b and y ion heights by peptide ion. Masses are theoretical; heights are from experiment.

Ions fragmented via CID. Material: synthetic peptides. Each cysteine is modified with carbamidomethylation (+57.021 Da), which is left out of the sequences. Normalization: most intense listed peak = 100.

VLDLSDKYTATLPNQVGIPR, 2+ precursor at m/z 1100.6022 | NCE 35
pic 328.19 / 2 b3
pic 441.27 / 3 b4
pic 442.28 / 7 y4
pic 528.30 / 2 b5
pic 541.35 / 4 y5
pic 604.31 / 2 b11^2+
pic 643.33 / 6 b6
pic 660.86 / 3 b12^2+
pic 669.40 / 2 y6
pic 766.40 / 1 b14^2+
pic 771.42 / 7 b7
pic 779.44 / 11 y14^2+
pic 783.45 / 3 y7
pic 830.43 / 1 b15^2+
pic 836.95 / 2 y15^2+
pic 880.50 / 100 y8
pic 908.48 / 2 b17^2+
pic 934.49 / 19 b8
pic 937.01 / 12 y17^2+
pic 965.02 / 9 b18^2+
pic 993.58 / 29 y9
pic 994.53 / 18 y18^2+
pic 1013.55 / 2 b19^2+
pic 1035.54 / 9 b9
pic 1051.07 / 6 y19^2+
pic 1094.63 / 13 y10
pic 1106.57 / 1 b10
pic 1165.67 / 17 y11
pic 1207.62 / 6 b11
pic 1266.72 / 30 y12
pic 1320.70 / 18 b12
pic 1429.78 / 24 y13
pic 1557.87 / 6 y14
pic 1659.86 / 1 b15
pic 1672.90 / 3 y15
pic 1758.93 / 3 b16
pic 1759.93 / 5 y16
pic 1929.03 / 4 b18

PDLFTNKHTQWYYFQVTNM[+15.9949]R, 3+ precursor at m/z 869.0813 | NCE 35
pic 322.15 / 2 y2
pic 326.17 / 6 b3
pic 436.20 / 9 y3
pic 456.22 / 2 y7^2+
pic 473.24 / 16 b4
pic 527.77 / 2 b9^2+
pic 537.24 / 26 y4
pic 574.29 / 5 b5
pic 591.80 / 13 b10^2+
pic 636.31 / 27 y5
pic 684.84 / 25 b11^2+
pic 688.33 / 3 b6
pic 712.33 / 4 y10^2+
pic 764.37 / 30 y6
pic 766.37 / 57 b12^2+
pic 776.36 / 2 y11^2+
pic 816.43 / 8 b7
pic 826.88 / 6 y12^2+
pic 847.90 / 100 b13^2+
pic 895.41 / 10 y13^2+
pic 911.44 / 42 y7
pic 921.44 / 35 b14^2+
pic 953.48 / 2 b8
pic 959.46 / 2 y14^2+
pic 985.47 / 39 b15^2+
pic 1016.48 / 6 y15^2+
pic 1035.00 / 49 b16^2+
pic 1054.53 / 5 b9
pic 1067.00 / 18 y16^2+
pic 1074.50 / 41 y8
pic 1085.52 / 18 b17^2+
pic 1140.54 / 15 y17^2+
pic 1142.54 / 7 b18^2+
pic 1182.59 / 5 b10
pic 1197.08 / 11 y18^2+
pic 1216.06 / 2 b19^2+
pic 1237.57 / 17 y9
pic 1254.59 / 2 y19^2+
pic 1368.67 / 2 b11
pic 1423.65 / 8 y10
pic 1531.73 / 2 b12

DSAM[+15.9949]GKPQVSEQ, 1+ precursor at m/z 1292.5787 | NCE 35
pic 421.14 / 6 b4
pic 462.22 / 3 y4
pic 478.16 / 5 b5
pic 606.26 / 13 b6
pic 687.33 / 100 y6
pic 703.31 / 1 b7
pic 815.43 / 12 y7
pic 831.37 / 10 b8
pic 872.45 / 21 y8
pic 930.43 / 42 b9
pic 1017.47 / 12 b10
pic 1019.48 / 11 y9
pic 1090.52 / 12 y10
pic 1146.51 / 56 b11
pic 1177.55 / 97 y11

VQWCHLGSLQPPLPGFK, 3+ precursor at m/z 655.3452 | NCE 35
pic 228.13 / 3 b2
pic 378.23 / 26 y7^2+
pic 442.26 / 1 y8^2+
pic 448.26 / 9 y4
pic 541.27 / 9 b9^2+
pic 542.31 / 2 y10^2+
pic 605.30 / 100 b10^2+
pic 627.37 / 15 y12^2+
pic 658.39 / 1 y6
pic 755.45 / 73 y7
pic 758.89 / 8 b13^2+
pic 775.91 / 2 y14^2+
pic 868.95 / 25 y15^2+
pic 881.41 / 1 b7
pic 883.50 / 6 y8
pic 909.46 / 1 b16^2+
pic 968.44 / 2 b8
pic 1081.52 / 4 b9
pic 1209.58 / 10 b10

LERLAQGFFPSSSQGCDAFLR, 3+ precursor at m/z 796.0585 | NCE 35
pic 288.20 / 3 y2
pic 435.27 / 8 y3
pic 458.26 / 5 b8^2+
pic 483.73 / 2 y8^2+
pic 506.31 / 5 y4
pic 512.32 / 2 b4
pic 527.24 / 2 y9^2+
pic 531.79 / 12 b9^2+
pic 570.76 / 2 y10^2+
pic 580.32 / 3 b10^2+
pic 583.36 / 5 b5
pic 621.34 / 4 y5
pic 623.83 / 5 b11^2+
pic 662.80 / 100 y12^2+
pic 667.35 / 5 b12^2+
pic 711.41 / 15 b6
pic 736.34 / 45 y13^2+
pic 768.44 / 5 b7
pic 774.89 / 22 b14^2+
pic 781.37 / 7 y6
pic 838.39 / 39 y7
pic 883.42 / 4 b16^2+
pic 902.41 / 5 y16^2+
pic 915.50 / 27 b8
pic 937.93 / 2 y17^2+
pic 940.93 / 5 b17^2+
pic 966.45 / 10 y8
pic 976.45 / 10 b18^2+
pic 994.47 / 2 y18^2+
pic 1049.99 / 9 b19^2+
pic 1053.48 / 9 y9
pic 1062.57 / 61 b9
pic 1072.52 / 2 y19^2+
pic 1106.53 / 12 b20^2+
pic 1140.51 / 7 y10
pic 1227.54 / 3 y11
pic 1246.66 / 3 b11
pic 1324.59 / 27 y12
pic 1333.69 / 2 b12
pic 1420.72 / 2 b13
pic 1471.66 / 3 y13